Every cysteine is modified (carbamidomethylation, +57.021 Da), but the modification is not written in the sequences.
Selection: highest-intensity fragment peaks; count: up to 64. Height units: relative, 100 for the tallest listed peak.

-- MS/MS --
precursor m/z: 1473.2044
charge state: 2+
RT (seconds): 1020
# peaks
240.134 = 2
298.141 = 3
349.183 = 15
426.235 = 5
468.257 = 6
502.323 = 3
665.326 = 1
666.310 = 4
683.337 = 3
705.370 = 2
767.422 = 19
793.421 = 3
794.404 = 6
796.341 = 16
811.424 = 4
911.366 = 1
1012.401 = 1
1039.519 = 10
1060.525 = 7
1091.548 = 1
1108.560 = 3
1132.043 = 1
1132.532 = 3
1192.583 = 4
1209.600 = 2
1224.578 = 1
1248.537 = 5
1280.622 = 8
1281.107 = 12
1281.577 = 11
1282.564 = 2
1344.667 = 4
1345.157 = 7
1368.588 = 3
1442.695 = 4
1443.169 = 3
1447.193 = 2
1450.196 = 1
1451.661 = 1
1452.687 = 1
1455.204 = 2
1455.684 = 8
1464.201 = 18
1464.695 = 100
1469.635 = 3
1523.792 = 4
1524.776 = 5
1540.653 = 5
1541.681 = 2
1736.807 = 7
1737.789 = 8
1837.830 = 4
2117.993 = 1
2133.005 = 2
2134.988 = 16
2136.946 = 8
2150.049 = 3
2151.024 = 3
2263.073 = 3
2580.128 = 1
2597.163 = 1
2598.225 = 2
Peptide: QEKPAEKPAETPVATSPTATDSTSGDSSR
Estimated confidence: 0.99
Chemical formula: C120H197N35O51; Explained intensity: 67%; Taxon: Homo sapiens
Explained peaks:
y3+: 349.183
y8+: 796.341
y9+: 911.366
y10+: 1012.401
y13+: 1281.577
y14+: 1368.588
y15+: 1469.635
y16+: 1540.653
y18+: 1736.807
y19+: 1837.830
y22+: 2134.988
y23+: 2263.073
y23++: 1132.043
y26++: 1280.622
y27++: 1344.667
b6+: 683.337
b7+: 811.424
b10+: 1108.560
b11+: 1209.600
b21+: 2150.049
b6-H2O+: 665.326
b6-NH3+: 666.310
b7-H2O+: 793.421
b7-NH3+: 794.404
b10-NH3+: 1091.548
b11-NH3+: 1192.583
b21-NH3+: 2133.005
precursor-H2O++: 1464.201
precursor-NH3++: 1464.695
int. PAE: 298.141
int. EKPA: 426.235
y27++ isotope: 1345.157

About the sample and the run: Species sampled: Homo sapiens. Recorded for this sample: strain: HEK293T; material: virus-like particles; genotype: GAG-unrelated bait (control). Enzyme used for proteolysis: trypsin. Acquired with HCD fragmentation.